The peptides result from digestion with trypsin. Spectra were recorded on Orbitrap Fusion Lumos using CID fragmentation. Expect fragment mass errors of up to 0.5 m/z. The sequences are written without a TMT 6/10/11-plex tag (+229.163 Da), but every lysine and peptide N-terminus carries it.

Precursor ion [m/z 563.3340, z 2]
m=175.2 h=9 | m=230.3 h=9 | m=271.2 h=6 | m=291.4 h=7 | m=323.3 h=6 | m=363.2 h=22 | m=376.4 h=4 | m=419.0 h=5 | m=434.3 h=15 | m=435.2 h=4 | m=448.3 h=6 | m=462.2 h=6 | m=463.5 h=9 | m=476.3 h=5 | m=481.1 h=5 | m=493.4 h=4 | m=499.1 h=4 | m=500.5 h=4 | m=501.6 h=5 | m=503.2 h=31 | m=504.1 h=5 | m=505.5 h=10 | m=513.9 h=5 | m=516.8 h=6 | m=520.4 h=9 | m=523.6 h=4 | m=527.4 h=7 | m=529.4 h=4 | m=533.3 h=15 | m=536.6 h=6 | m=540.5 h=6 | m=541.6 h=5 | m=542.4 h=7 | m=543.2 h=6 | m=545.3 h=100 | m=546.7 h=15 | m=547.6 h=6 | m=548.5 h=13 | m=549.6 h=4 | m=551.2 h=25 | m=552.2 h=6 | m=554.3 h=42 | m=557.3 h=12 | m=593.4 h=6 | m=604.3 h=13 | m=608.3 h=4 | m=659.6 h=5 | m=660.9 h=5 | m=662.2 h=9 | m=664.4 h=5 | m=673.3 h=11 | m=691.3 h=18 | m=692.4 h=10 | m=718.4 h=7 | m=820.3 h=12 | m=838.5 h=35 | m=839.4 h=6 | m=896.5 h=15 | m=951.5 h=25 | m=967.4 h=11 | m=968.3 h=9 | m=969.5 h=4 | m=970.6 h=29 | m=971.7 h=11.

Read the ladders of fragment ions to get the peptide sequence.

The precursor is at m/z 563.3340, its charge is 2+, and its neutral mass is 1124.653 Da.

For the y series, read from the C-terminus and start from water plus a proton (19.018):
y1 175.2: +156.2 = R
y3 435.2: +260.0 = a gap that fits E + M, or F + L/I, or L/I + M(+15.99), or P + Y (order open)
y5 593.4: +158.2 = a gap that fits A + S, or G + T (order open)
y6 692.4: +99.0 = V
Remaining mass between the last y ion and MH+: 433.3 = a gap that fits C + T, or F + G, or G + M(+15.99), after taking off the terminal +229.16 (order open)

For the b series, read from the N-terminus and start from a proton (1.007):
b2 434.3: +433.3 = a gap that fits C + T, or F + G, or G + M(+15.99), after taking off the terminal +229.16 (order open)
b3 533.3: +99.0 = V
b4 604.3: +71.0 = A
b5 691.3: +87.0 = S
b6 838.5: +147.2 = F
b7 951.5: +113.0 = L/I
Step from the last b ion to MH+ less water: 156.2 = R

Combined: {433.3}VASFLR. These steps give only the mass of each gap. Leu and Ile weigh the same, so both are written L.

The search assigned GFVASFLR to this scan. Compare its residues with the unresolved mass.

[TMT6plex]-GF accounts for the 433.3 gap (calc. 433.253).
The whole peptide comes to 1124.655 Da, against 1124.653 measured.

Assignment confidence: 99%
Peak labels: 554.3 is precursor-H2O++; 838.5 is b6; 951.5 is b7; 691.3 is b5; 434.3 is b2; 533.3 is b3; 604.3 is b4; 673.3 is b5-H2O; 692.4 is y6; 505.5 is a3; 175.2 is y1; 271.2 is y2-NH3; 593.4 is y5; 435.2 is y3